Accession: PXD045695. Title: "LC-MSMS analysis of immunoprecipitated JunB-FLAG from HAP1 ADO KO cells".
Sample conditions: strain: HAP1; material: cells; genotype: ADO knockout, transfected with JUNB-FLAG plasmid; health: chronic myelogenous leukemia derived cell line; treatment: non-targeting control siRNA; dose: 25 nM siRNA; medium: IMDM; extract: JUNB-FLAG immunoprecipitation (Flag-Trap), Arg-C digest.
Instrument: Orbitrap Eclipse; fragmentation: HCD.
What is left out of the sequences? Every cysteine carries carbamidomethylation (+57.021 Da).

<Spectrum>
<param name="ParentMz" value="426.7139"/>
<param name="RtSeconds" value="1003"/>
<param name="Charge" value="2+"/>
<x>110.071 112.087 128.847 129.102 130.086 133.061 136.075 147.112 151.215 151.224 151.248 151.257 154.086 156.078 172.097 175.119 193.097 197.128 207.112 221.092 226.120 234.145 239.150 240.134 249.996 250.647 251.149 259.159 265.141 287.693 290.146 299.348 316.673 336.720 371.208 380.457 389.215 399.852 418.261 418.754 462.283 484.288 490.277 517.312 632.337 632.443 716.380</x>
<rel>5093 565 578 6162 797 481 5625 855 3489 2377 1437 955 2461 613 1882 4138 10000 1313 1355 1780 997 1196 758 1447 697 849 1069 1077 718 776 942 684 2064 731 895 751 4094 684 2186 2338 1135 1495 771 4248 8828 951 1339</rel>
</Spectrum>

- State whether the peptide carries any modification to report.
  No modifications to list.

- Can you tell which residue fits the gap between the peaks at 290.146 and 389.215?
  The observed gap, 99.069, agrees with the residue mass of valine (V), 99.068.

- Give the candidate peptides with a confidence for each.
  1. GYDKVDR [0.98]

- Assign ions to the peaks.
  112.09,R-NH3 immonium
136.08,Y immonium
175.12,y1
193.10,a2
221.09,b2
250.65,y4-NH3^2
259.16,y4^2
290.15,y2
316.67,y5^2
371.21,y3-H2O
389.22,y3
517.31,y4
632.34,y5